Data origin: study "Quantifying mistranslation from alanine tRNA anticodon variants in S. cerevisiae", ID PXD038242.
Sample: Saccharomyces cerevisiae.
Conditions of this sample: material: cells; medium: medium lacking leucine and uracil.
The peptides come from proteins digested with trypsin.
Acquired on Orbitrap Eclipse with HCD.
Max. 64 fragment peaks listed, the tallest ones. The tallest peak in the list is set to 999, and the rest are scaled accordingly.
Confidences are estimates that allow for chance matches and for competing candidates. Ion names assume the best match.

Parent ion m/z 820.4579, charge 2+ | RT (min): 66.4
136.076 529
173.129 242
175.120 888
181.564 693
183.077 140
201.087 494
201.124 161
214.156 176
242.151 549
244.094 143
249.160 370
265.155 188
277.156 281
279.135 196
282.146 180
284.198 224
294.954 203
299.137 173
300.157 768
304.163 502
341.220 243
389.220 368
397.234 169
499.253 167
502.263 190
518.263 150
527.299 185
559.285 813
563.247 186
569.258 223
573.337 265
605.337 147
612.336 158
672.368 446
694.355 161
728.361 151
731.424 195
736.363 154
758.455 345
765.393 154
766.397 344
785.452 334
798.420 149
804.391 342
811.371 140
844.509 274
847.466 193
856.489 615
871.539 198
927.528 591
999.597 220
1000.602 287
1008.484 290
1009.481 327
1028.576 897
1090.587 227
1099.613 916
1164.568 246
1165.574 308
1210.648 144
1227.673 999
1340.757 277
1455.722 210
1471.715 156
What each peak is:
175.120: y1 +R
502.263: y4 +PET
559.285: y5 +G
672.368: y6 +L
785.452: y7 +I
856.489: y8 +A
927.528: y9 +A
1028.576: y10 +T
1099.613: y11 +A
1227.673: y12 +Q
1340.757: y13 +I
201.087: b2 +EA
300.157: b3 +V
612.336: b6 +IQA
1210.648: y12-NH3
605.337: y12-H2O++
183.077: b2-H2O
282.146: b3-H2O
214.156: int. IQ-CO
242.151: int. IQ
284.198: int. AVI
341.220: int. VIQ
Best candidate: EAVIQATAAILGPETR
Certainty: confident
Close rivals: none in contention
PTMs: none
Cleavages seen: 12 of 15
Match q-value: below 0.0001
Protein match: Uncharacterized protein YER152C (YER152C, P10356)
Protein's organism: Saccharomyces cerevisiae
Precursor neutral mass: 1638.901 Da
Residues the ladder does not order: E1-A2, P13-T15